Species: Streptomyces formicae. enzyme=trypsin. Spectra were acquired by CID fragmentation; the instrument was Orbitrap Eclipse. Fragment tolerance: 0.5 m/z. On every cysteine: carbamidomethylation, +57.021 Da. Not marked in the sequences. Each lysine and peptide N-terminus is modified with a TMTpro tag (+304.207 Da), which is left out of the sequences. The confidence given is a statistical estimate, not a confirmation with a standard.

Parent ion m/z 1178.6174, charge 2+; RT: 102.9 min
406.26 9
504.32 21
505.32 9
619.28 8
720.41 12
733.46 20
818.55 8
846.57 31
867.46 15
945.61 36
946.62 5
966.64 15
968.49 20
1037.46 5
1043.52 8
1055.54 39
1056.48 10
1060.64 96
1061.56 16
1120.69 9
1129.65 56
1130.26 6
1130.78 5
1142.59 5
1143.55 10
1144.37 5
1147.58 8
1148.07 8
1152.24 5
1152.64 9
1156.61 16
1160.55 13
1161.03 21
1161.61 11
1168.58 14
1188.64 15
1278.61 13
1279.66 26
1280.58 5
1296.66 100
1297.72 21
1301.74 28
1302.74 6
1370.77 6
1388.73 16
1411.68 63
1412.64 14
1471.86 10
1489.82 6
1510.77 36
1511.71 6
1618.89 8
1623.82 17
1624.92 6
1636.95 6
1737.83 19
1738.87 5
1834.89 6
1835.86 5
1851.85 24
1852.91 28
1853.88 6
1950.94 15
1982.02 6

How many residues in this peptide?
18 residues.

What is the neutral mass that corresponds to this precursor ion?
By the relation M = (m/z − 1.00728) × 2, M is 2355.220 Da.

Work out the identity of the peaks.
y4 = 504.32 | y5 +D = 619.28 | y6 +T = 720.41 | y7 +F = 867.46 | y8 +T = 968.49 | y9 +S = 1055.54 | y10 +L = 1168.58 | y11 +Q = 1296.66 | y12 +D = 1411.68 | y13 +V = 1510.77 | y14 +L = 1623.82 | y15 +N = 1737.83 | y16 +N = 1851.85 | y17 +V = 1950.94 | b1 +T = 406.26 | b2 +V = 505.32 | b4 +NN = 733.46 | b5 +L = 846.57 | b6 +V = 945.61 | b7 +D = 1060.64 | b8 +Q = 1188.64 | b9 +L = 1301.74 | b10 +S = 1388.73 | b11 +T = 1489.82 | b12 +F = 1636.95 | b15 +TDE = 1982.02 | y9-H2O = 1037.46 | y11-H2O = 1278.61 | y11-NH3 = 1279.66 | b7-NH3 = 1043.52 | b10-H2O = 1370.77 | b11-H2O = 1471.86 | b12-H2O = 1618.89 | a5 = 818.55 | b6 iso1 = 946.62 | y9 iso1 = 1056.48 | b7 iso1 = 1061.56 | y11-NH3 iso1 = 1280.58 | y11 iso1 = 1297.72 | b9 iso1 = 1302.74 | y12 iso1 = 1412.64 | y13 iso1 = 1511.71 | y14 iso1 = 1624.92 | y15 iso1 = 1738.87

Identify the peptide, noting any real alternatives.
TVNNLVDQLSTFTDEVTR, near certain

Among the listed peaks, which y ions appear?
y4, y5, y6, y7, y8, y9, y10, y11, y12, y13, y14, y15, y16 and y17.

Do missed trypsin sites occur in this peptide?
No missed sites.

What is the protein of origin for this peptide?
Circadian input-output histidine kinase CikA (KY5_5876, A0A291QHD3), residues 174 to 191.